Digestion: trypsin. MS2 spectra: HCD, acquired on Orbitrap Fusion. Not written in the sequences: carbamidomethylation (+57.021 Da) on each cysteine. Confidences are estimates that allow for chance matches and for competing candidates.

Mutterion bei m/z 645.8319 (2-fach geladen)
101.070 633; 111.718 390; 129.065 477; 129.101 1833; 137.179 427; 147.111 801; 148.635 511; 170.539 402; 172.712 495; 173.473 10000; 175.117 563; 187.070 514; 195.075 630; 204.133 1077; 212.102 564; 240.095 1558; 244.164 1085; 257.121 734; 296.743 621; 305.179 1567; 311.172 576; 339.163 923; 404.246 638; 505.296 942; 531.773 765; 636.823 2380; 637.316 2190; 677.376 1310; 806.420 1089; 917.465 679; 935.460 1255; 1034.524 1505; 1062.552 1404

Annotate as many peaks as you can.
y1 = 147.111; y2 = 204.133; y3 = 305.179; y4 = 404.246; y5 = 505.296; y7 = 677.376; y8 = 806.420; y9 = 935.460; y10 = 1034.524; b2 = 257.121; y1-H2O = 129.101; b2-NH3 = 240.095; b3-NH3 = 339.163; a1 = 101.070; precursor-H2O^2+ = 636.823; precursor-NH3^2+ = 637.316

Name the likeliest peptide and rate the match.
QQVEETATVTGK, almost certain, 99%